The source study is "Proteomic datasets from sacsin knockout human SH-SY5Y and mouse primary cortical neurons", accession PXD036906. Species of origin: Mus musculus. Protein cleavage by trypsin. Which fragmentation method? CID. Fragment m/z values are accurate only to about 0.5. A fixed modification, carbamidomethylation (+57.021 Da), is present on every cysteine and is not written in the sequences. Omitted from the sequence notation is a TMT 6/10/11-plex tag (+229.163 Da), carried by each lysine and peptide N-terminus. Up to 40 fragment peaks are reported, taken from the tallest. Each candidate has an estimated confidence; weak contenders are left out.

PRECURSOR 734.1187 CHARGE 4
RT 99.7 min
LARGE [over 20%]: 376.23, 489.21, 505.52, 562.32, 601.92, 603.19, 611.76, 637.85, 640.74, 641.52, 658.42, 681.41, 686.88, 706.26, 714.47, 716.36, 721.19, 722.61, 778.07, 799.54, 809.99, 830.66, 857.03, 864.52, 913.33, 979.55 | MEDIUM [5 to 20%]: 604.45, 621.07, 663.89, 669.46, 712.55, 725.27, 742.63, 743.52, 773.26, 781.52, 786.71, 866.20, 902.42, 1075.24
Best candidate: NLNTLCWAIGSISGAMHEEDEK (99%)
Modified residues: only the fixed ones
Molecular formula: C120[13C]8H203N31[15N]2O41S2
Calculated mass: 2932.4465 Da
Precursor error: -0.3 ppm
Cleavages seen: 10 of 21
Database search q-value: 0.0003
From protein: Exportin-1 (Xpo1, Q6P5F9)
Location: 493-514
Neutral mass: 2932.446 Da
Ions assigned: 681.41 y10(2+); 637.85 y9(2+); 809.99 y13(2+); 778.07 b12-H2O(2+); 830.66 b13(2+); 376.23 y1; 601.92 y15(3+) or b8(2+); 864.52 y21(3+); 505.52 y2; 902.42 y15(2+); 781.52 y12(2+); 663.89 y16(3+); 1075.24 y17(2+)